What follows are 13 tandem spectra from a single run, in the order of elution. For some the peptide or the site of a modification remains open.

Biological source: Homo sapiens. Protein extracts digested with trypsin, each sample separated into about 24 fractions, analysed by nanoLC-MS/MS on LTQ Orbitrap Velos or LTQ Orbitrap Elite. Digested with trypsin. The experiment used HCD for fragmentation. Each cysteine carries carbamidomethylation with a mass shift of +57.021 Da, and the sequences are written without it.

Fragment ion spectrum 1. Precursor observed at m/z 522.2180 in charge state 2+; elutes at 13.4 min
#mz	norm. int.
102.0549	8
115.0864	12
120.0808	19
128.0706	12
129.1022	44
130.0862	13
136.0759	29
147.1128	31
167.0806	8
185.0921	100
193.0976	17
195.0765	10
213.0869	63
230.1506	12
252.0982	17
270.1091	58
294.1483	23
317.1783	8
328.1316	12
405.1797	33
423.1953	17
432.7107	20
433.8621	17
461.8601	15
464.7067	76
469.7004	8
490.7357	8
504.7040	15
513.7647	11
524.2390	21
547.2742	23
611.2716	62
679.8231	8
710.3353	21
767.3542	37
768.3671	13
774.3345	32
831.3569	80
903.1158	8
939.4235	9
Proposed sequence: DPGYSTEM[Oxidation]K 99%
Assigned peaks:
| m/z | ion |
|---|---|
| 102.0549 | imm E |
| 129.1022 | y1-H2O+ |
| 130.0862 | y1-NH3+ |
| 136.0759 | imm Y |
| 147.1128 | y1+ |
| 185.0921 | a2+ |
| 195.0765 | b2-H2O+ |
| 213.0869 | b2+ |
| 230.1506 | y2-CH4SO+ |
| 252.0982 | b3-H2O+ |
| 270.1091 | b3+ |
| 294.1483 | y2+ |
| 405.1797 | y3-H2O+ |
| 423.1953 | y3+ |
| 432.7107 | y8-CH4SO++ |
| 464.7067 | y8++ |
| 524.2390 | y4+ |
| 547.2742 | y5-CH4SO+ |
| 611.2716 | y5+ |
| 710.3353 | y6-CH4SO+ |
| 767.3542 | y7-CH4SO+ |
| 774.3345 | y6+ |
| 831.3569 | y7+ |

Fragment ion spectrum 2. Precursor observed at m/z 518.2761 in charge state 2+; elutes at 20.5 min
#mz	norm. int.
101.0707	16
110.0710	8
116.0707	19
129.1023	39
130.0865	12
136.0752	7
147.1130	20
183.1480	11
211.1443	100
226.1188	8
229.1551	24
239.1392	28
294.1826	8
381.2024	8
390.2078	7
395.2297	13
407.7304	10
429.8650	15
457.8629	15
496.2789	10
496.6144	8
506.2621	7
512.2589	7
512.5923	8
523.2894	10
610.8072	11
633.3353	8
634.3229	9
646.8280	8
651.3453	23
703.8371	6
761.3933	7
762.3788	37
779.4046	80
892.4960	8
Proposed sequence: [Acetyl]-TLQQQTFK 99%
Assigned peaks:
| m/z | ion |
|---|---|
| 101.0707 | imm Q |
| 116.0707 | a1+ |
| 129.1023 | y1-H2O+ |
| 130.0865 | y1-NH3+ |
| 147.1130 | y1+ |
| 229.1551 | a2+ |
| 239.1392 | b2-H2O+ |
| 294.1826 | y2+ |
| 381.2024 | y6-H2O++ |
| 390.2078 | y6++ |
| 395.2297 | y3+ |
| 506.2621 | y4-NH3+ |
| 523.2894 | y4+ |
| 633.3353 | y5-H2O+ |
| 634.3229 | y5-NH3+ |
| 651.3453 | y5+ |
| 761.3933 | y6-H2O+ |
| 762.3788 | y6-NH3+ |
| 779.4046 | y6+ |
| 892.4960 | y7+ |

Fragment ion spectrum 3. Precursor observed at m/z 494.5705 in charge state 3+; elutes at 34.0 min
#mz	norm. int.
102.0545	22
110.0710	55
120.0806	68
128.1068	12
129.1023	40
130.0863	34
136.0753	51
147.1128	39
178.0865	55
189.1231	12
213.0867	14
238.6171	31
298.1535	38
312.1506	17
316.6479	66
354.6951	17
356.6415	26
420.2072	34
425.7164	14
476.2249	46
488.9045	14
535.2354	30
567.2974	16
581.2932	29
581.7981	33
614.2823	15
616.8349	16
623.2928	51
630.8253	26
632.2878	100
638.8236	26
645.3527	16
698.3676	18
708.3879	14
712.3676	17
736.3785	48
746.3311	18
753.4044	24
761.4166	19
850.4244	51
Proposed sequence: [Acetyl]-YNRFLNPDGSEK 99%
Assigned peaks:
| m/z | ion |
|---|---|
| 102.0545 | imm E |
| 120.0806 | imm F |
| 129.1023 | y1-H2O+ |
| 130.0863 | y1-NH3+ |
| 136.0753 | imm Y |
| 147.1128 | y1+ |
| 178.0865 | a1+ |
| 213.0867 | internal-PD |
| 238.6171 | b3++ |
| 312.1506 | b4++ |
| 316.6479 | y6++ |
| 420.2072 | y4+ |
| 425.7164 | b6++ |
| 476.2249 | b3+ |
| 535.2354 | y5+ |
| 581.7981 | y10++ |
| 614.2823 | y6-H2O+ |
| 623.2928 | b4+ |
| 632.2878 | y6+ |
| 638.8236 | y11++ |
| 708.3879 | a5+ |
| 736.3785 | b5+ |
| 746.3311 | y7+ |
| 850.4244 | b6+ |

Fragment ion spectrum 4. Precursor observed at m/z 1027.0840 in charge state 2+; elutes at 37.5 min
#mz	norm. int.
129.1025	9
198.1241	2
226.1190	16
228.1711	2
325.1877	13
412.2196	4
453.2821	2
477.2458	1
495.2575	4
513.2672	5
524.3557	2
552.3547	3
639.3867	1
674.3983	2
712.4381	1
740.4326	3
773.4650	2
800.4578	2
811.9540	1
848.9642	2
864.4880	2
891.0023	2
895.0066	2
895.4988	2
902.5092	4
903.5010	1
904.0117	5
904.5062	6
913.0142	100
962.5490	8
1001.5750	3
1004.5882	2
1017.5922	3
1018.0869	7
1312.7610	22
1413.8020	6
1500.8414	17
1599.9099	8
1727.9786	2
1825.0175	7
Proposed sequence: KVPQVSTPTLVEVSRNLGK as its M+1 isotope 90%
Assigned peaks:
| m/z | ion |
|---|---|
| 129.1025 | y1-H2O+ |
| 198.1241 | internal-PQ-CO |
| 226.1190 | internal-PQ |
| 228.1711 | b2+ |
| 325.1877 | internal-VPQ |
| 412.2196 | internal-PQVS |
| 453.2821 | b4+ |
| 513.2672 | internal-PQVST |
| 524.3557 | a5+ |
| 552.3547 | b5+ |
| 639.3867 | b6+ |
| 674.3983 | y6+ |
| 712.4381 | a7+ |
| 740.4326 | b7+ |
| 773.4650 | y7+ |
| 800.4578 | y15++ |
| 864.4880 | y16++ |
| 902.5092 | y8+ |
| 904.0117 | y17-H2O++ |
| 904.5062 | y17-NH3++ |
| 913.0142 | y17++ |
| 962.5490 | y18++ |
| 1001.5750 | y9+ |
| 1017.5922 | parent-H2O++ |
| 1018.0869 | parent-NH3++ |
| 1312.7610 | y12+ |
| 1413.8020 | y13+ |
| 1500.8414 | y14+ |
| 1599.9099 | y15+ |
| 1727.9786 | y16+ |
| 1825.0175 | y17+ |

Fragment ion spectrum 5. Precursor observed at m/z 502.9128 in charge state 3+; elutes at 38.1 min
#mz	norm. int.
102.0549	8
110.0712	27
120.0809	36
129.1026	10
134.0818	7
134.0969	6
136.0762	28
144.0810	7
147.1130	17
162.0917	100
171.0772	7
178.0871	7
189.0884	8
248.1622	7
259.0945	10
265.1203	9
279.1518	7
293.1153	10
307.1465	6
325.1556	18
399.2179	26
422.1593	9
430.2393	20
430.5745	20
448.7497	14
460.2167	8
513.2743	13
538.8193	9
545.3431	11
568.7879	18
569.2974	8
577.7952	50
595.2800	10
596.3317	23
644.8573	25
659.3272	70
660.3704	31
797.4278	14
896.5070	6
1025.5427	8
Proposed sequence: [Acetyl]-FYEEVHDLERK 99%
Assigned peaks:
| m/z | ion |
|---|---|
| 102.0549 | imm E |
| 110.0712 | imm H |
| 120.0809 | imm F |
| 129.1026 | y1-H2O+ |
| 136.0762 | imm Y |
| 147.1130 | y1+ |
| 162.0917 | a1+ |
| 259.0945 | internal-EE |
| 265.1203 | internal-YE-CO |
| 293.1153 | internal-YE |
| 325.1556 | a2+ |
| 399.2179 | y6++ |
| 422.1593 | internal-YEE |
| 448.7497 | y7++ |
| 513.2743 | y8++ |
| 545.3431 | y4+ |
| 568.7879 | y9-H2O++ |
| 577.7952 | y9++ |
| 659.3272 | y10++ |
| 660.3704 | y5+ |
| 797.4278 | y6+ |
| 896.5070 | y7+ |
| 1025.5427 | y8+ |

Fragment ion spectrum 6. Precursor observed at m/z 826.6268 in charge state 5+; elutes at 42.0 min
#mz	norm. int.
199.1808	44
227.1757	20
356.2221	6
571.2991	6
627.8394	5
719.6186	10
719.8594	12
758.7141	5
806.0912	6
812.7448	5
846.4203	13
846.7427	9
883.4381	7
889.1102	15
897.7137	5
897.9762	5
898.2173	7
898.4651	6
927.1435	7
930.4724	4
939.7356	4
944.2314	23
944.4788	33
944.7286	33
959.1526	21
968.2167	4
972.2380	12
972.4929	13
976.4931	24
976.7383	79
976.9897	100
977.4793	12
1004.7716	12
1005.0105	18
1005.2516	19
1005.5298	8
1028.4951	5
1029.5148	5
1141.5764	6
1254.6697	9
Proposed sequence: LLEGEESRINLPIQTYSALNFRETSPEQRGSEVHTK 90%
Assigned peaks:
| m/z | ion |
|---|---|
| 199.1808 | a2+ |
| 227.1757 | b2+ |
| 356.2221 | b3+ |
| 571.2991 | b10++ |
| 627.8394 | b11++ |
| 719.8594 | y13-NH3++ |
| 812.7448 | y21+++ |
| 846.4203 | y22+++ |
| 889.1102 | y23+++ |
| 944.4788 | y16++ |
| 959.1526 | y25+++ |
| 972.4929 | b17++ |
| 1141.5764 | b10+ |
| 1254.6697 | b11+ |

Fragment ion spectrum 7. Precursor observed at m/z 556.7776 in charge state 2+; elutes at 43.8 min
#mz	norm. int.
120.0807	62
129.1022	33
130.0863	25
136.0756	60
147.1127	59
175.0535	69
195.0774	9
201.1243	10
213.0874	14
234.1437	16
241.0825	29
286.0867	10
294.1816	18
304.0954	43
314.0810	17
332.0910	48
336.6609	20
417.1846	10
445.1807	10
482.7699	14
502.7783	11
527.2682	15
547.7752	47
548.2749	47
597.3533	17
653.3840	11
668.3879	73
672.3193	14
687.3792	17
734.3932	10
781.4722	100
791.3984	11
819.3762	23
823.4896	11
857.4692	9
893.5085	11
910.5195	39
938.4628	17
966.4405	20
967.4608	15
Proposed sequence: [Acetyl]-CEIARFFK 99%
Assigned peaks:
| m/z | ion |
|---|---|
| 120.0807 | imm F |
| 129.1022 | y1-H2O+ |
| 130.0863 | y1-NH3+ |
| 147.1127 | y1+ |
| 175.0535 | a1+ |
| 294.1816 | y2+ |
| 304.0954 | a2+ |
| 314.0810 | b2-H2O+ |
| 332.0910 | b2+ |
| 336.6609 | b5++ |
| 417.1846 | a3+ |
| 445.1807 | b3+ |
| 547.7752 | parent-H2O++ |
| 548.2749 | parent-NH3++ |
| 597.3533 | y4+ |
| 668.3879 | y5+ |
| 672.3193 | b5+ |
| 781.4722 | y6+ |
| 819.3762 | b6+ |
| 910.5195 | y7+ |
| 966.4405 | b7+ |

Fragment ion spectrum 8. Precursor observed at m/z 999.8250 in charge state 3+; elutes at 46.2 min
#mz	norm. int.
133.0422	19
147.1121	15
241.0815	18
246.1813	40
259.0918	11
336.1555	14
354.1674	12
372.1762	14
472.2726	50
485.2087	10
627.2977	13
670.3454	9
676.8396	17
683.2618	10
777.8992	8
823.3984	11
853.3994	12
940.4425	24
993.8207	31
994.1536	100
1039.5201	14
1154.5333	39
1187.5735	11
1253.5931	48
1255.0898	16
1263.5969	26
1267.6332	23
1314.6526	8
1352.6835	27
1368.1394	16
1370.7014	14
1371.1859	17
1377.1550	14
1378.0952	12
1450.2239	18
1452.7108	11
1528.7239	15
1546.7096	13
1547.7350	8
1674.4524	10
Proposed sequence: [Acetyl]-DTLMISRTPEVTCVVVDVSHEDPEVK 90%
Assigned peaks:
| m/z | ion |
|---|---|
| 133.0422 | imm C(cam) |
| 147.1121 | y1+ |
| 241.0815 | b2-H2O+ |
| 246.1813 | y2+ |
| 259.0918 | b2+ |
| 354.1674 | b3-H2O+ |
| 372.1762 | b3+ |
| 472.2726 | y4+ |
| 485.2087 | b4-H2O+ |
| 627.2977 | y11++ |
| 676.8396 | y12++ |
| 823.3984 | b14++ |
| 853.3994 | y7+ |
| 940.4425 | y8+ |
| 993.8207 | parent-H2O+++ |
| 994.1536 | parent-NH3+++ |
| 1039.5201 | y9+ |
| 1154.5333 | y10+ |
| 1253.5931 | y11+ |
| 1255.0898 | b22-NH3++ |
| 1263.5969 | b22++ |
| 1267.6332 | b11-H2O+ |
| 1352.6835 | y12+ |
| 1368.1394 | b24-NH3++ |
| 1528.7239 | b13-H2O+ |
| 1546.7096 | b13+ |

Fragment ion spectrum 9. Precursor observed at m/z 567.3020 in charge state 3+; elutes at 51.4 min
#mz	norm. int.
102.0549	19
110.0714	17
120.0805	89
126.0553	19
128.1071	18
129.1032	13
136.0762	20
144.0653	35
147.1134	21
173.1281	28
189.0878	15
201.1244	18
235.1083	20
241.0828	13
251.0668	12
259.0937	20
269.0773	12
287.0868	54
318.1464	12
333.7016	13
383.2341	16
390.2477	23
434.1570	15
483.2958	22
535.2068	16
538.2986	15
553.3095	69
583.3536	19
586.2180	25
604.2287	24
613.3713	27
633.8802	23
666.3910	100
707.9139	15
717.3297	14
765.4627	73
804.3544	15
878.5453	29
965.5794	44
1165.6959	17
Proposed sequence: [Acetyl]-EDFTSLSLVLYSRK 99%
Assigned peaks:
| m/z | ion |
|---|---|
| 102.0549 | imm E |
| 120.0805 | imm F |
| 129.1032 | y1-H2O+ |
| 136.0762 | imm Y |
| 144.0653 | a1+ |
| 147.1134 | y1+ |
| 173.1281 | internal-SL-CO |
| 189.0878 | internal-TS |
| 201.1244 | internal-SL |
| 259.0937 | a2+ |
| 269.0773 | b2-H2O+ |
| 287.0868 | b2+ |
| 333.7016 | y5++ |
| 383.2341 | y6++ |
| 390.2477 | y3+ |
| 434.1570 | b3+ |
| 483.2958 | y8++ |
| 535.2068 | b4+ |
| 553.3095 | y4+ |
| 583.3536 | y10++ |
| 604.2287 | b5-H2O+ |
| 633.8802 | y11++ |
| 666.3910 | y5+ |
| 765.4627 | y6+ |
| 804.3544 | b7-H2O+ |
| 878.5453 | y7+ |
| 965.5794 | y8+ |
| 1165.6959 | y10+ |

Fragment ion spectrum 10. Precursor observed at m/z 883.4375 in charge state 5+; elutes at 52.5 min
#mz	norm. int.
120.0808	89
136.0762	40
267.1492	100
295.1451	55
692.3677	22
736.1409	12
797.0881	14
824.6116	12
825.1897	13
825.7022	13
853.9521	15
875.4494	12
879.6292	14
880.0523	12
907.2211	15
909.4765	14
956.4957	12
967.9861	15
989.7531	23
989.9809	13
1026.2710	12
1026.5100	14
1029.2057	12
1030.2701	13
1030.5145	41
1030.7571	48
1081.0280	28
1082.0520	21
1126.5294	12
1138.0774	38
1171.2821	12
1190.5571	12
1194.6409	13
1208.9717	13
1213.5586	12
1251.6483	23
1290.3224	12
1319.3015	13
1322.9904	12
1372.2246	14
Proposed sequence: FFYSDQNVDSRDPVQLNLLYVQARDDILN[Deamidated]GSHPVSFDK 50%; FFYSDQNVDSRDPVQLNLLYVQ[Deamidated]ARDDILNGSHPVSFDK 5%
These differ only in where the modification sits.
Assigned peaks (best match):
| m/z | ion |
|---|---|
| 120.0808 | imm F |
| 136.0762 | imm Y |
| 267.1492 | a2+ |
| 295.1451 | b2+ |
| 692.3677 | y6+ |
| 824.6116 | y36^5 |
| 880.0523 | parent-NH3^5 |
| 1138.0774 | y20++ |
| 1171.2821 | y31+++ |
| 1194.6409 | y21++ |
| 1251.6483 | y22++ |
| 1290.3224 | y34+++ |
| 1319.3015 | y35+++ |
| 1372.2246 | y24++ |

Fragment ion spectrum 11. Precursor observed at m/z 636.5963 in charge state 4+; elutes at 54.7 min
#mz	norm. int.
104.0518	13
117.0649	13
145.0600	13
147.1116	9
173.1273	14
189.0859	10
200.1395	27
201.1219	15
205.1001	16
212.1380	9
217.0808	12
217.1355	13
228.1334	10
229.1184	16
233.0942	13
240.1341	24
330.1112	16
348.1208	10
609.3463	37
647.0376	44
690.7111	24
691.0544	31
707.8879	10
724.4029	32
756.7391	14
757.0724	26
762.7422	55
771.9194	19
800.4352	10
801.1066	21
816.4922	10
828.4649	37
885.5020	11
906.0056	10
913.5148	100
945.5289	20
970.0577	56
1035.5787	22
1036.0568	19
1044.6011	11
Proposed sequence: GSLDTMLGLLQSDLSRRGVPTQAK 90%
Assigned peaks:
| m/z | ion |
|---|---|
| 104.0518 | imm M |
| 117.0649 | a2+ |
| 145.0600 | b2+ |
| 147.1116 | y1+ |
| 189.0859 | internal-DT-CO |
| 200.1395 | y2-H2O+ |
| 201.1219 | y2-NH3+ |
| 205.1001 | internal-TM-CO |
| 217.0808 | internal-DT |
| 229.1184 | internal-LD |
| 233.0942 | internal-TM |
| 240.1341 | b3-H2O+ |
| 330.1112 | internal-DTM-H2O |
| 348.1208 | internal-DTM |
| 609.3463 | y17+++ |
| 647.0376 | y18+++ |
| 690.7111 | y19+++ |
| 707.8879 | y13++ |
| 724.4029 | y20+++ |
| 762.7422 | y21+++ |
| 771.9194 | y14++ |
| 800.4352 | y22+++ |
| 828.4649 | y15++ |
| 913.5148 | y17++ |
| 970.0577 | y18++ |
| 1035.5787 | y19++ |

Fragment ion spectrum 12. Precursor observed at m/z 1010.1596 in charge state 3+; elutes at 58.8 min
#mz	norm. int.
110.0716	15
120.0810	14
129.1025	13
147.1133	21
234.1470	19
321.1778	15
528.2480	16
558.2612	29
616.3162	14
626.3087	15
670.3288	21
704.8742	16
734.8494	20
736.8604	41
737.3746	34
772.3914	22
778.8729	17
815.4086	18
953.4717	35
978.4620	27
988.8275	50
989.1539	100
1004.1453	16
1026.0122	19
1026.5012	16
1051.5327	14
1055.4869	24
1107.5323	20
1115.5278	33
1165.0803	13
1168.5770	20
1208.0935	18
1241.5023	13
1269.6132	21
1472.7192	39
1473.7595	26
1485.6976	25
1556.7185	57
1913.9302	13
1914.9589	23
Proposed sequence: GDSSIRYFEITSEAPFLHYLSM[Oxidation]FSSK 90%
Assigned peaks:
| m/z | ion |
|---|---|
| 110.0716 | imm H |
| 120.0810 | imm F |
| 129.1025 | y1-H2O+ |
| 147.1133 | y1+ |
| 234.1470 | y2+ |
| 321.1778 | y3+ |
| 528.2480 | b9++ |
| 558.2612 | y9++ |
| 616.3162 | b6+ |
| 626.3087 | b11-H2O++ |
| 670.3288 | b12-NH3++ |
| 704.8742 | y12-CH4SO++ |
| 734.8494 | b13-NH3++ |
| 736.8604 | y12++ |
| 772.3914 | y13++ |
| 778.8729 | b14++ |
| 815.4086 | y7+ |
| 978.4620 | y8+ |
| 988.8275 | parent-CH4SO+++ |
| 989.1539 | parent-CH4SO+++ isotope |
| 1004.1453 | parent-H2O+++ |
| 1026.0122 | b18++ |
| 1051.5327 | y9-CH4SO+ |
| 1055.4869 | b9+ |
| 1107.5323 | b19++ |
| 1115.5278 | y9+ |
| 1168.5770 | b10+ |
| 1269.6132 | b11+ |
| 1472.7192 | y12+ |
| 1485.6976 | b13+ |
| 1556.7185 | b14+ |
| 1913.9302 | b17+ |

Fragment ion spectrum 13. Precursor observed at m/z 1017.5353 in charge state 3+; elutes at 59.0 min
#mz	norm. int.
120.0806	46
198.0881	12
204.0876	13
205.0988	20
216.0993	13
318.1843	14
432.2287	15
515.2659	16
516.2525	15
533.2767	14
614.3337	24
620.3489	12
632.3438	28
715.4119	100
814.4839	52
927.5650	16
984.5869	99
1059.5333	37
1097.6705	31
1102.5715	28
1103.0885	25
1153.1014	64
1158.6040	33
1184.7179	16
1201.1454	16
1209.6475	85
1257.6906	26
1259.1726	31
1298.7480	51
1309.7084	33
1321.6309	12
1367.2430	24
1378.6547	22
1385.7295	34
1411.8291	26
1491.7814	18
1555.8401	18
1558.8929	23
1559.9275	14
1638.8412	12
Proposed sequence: FGLNTVLTTDNSDLFINSIGIVPSVREK as its M+1 isotope 90%
Assigned peaks:
| m/z | ion |
|---|---|
| 120.0806 | imm F |
| 198.0881 | internal-NT-H2O |
| 205.0988 | b2+ |
| 216.0993 | internal-NT |
| 318.1843 | b3+ |
| 432.2287 | b4+ |
| 515.2659 | b5-H2O+ |
| 516.2525 | b5-NH3+ |
| 533.2767 | b5+ |
| 614.3337 | b6-H2O+ |
| 632.3438 | b6+ |
| 715.4119 | y6+ |
| 814.4839 | y7+ |
| 927.5650 | y8+ |
| 984.5869 | y9+ |
| 1097.6705 | y10+ |
| 1102.5715 | y20++ |
| 1153.1014 | y21++ |
| 1184.7179 | y11+ |
| 1201.1454 | y22-NH3++ |
| 1209.6475 | y22++ |
| 1259.1726 | y23++ |
| 1298.7480 | y12+ |
| 1309.7084 | y24++ |
| 1378.6547 | b13+ |
| 1411.8291 | y13+ |
| 1558.8929 | y14+ |